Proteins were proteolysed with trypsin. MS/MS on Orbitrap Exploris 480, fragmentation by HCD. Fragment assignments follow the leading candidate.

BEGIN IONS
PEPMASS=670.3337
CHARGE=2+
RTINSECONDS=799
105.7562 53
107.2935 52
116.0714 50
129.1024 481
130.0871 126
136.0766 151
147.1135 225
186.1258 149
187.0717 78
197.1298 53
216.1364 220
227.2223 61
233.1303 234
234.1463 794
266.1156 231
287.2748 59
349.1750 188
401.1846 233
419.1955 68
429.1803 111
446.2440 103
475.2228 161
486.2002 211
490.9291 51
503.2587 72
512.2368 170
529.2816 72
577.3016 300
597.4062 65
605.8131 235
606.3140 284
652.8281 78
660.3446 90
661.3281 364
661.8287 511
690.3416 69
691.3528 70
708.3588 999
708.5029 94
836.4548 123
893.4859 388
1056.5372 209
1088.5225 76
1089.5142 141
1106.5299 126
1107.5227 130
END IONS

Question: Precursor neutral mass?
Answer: Take the m/z, subtract 1.00728, multiply what remains by 2, and you get 1338.653 Da.

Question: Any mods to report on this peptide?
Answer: No, none.

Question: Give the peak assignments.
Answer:
y6+: 708.3588
y2+: 234.1463
precursor-NH3++: 661.8287
y1-H2O+: 129.1024
y8+: 893.4859
precursor-H2O++: 661.3281
y10++: 577.3016
y11++ isotope: 606.3140
y11++: 605.8131
b3-H2O+: 266.1156
y1+: 147.1135
y2-H2O+: 216.1364
b5-H2O+: 486.2002
y9+: 1056.5372
y3+: 349.1750
y4+: 512.2368
internal PVYD: 475.2228
immonium Y: 136.0766
internal GK: 186.1258
b10+: 1106.5299
y1-NH3+: 130.0871
y7+: 836.4548
b4-H2O+: 429.1803
internal PYGK: 446.2440
b2+: 187.0717
b10-H2O+: 1088.5225
y6-H2O+: 690.3416
internal PV: 197.1298

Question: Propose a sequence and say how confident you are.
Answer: EGPYGKPVYDSK (very high, 99%)

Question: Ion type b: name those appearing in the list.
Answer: b2 and b10.

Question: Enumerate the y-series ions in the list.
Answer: y1, y2, y3, y4, y6, y7, y8, y9, y10 and y11.

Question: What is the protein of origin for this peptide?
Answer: Cytochrome C (C3Y92_05095, A0A4P6HHP7, Solidesulfovibrio carbinolicus), residues 352 to 363.